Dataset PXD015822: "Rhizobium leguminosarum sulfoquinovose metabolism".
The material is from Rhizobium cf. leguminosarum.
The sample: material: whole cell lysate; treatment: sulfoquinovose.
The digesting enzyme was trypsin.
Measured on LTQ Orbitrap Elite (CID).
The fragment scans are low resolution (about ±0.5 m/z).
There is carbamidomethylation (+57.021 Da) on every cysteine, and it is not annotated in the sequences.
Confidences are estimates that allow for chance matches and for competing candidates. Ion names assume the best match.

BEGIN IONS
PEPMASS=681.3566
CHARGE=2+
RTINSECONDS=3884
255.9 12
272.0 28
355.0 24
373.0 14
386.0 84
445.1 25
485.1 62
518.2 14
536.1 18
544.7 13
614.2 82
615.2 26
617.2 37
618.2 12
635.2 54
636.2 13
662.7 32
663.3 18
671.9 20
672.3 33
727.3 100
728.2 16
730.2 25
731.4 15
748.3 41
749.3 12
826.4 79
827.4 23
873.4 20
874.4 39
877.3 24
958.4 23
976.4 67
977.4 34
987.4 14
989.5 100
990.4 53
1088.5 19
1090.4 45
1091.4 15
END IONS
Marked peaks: b3-H2O at 255.9; y2 at 272.0; b4-H2O at 355.0; b4 at 373.0; y3 at 386.0; y4 at 485.1; b5-H2O at 518.2; b5 at 536.1; y9++ at 544.7; y5 at 614.2; y5 iso1 at 615.2; b6-H2O at 617.2; b6-H2O iso1 at 618.2; b6 at 635.2; b6 iso1 at 636.2; precursor-H2O++ at 672.3; y6 at 727.3; y6 iso1 at 728.2; b7-H2O at 730.2; b7-H2O iso1 at 731.4; b7 at 748.3; b7 iso1 at 749.3; y7 at 826.4; y7 iso1 at 827.4; b8 at 877.3; b9-H2O at 958.4; b9 at 976.4; b9 iso1 at 977.4; y8 at 989.5; y8 iso1 at 990.4; y9 at 1088.5; b10 at 1090.4; b10 iso1 at 1091.4
Candidates:
1) DGTVYVLEVNPR	0.99
Formula: C60H96N16O20
Monoisotopic mass: 1360.6987 Da
Backbone bonds with an ion: 8 of 11
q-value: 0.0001
Neutral mass: 1360.699 Da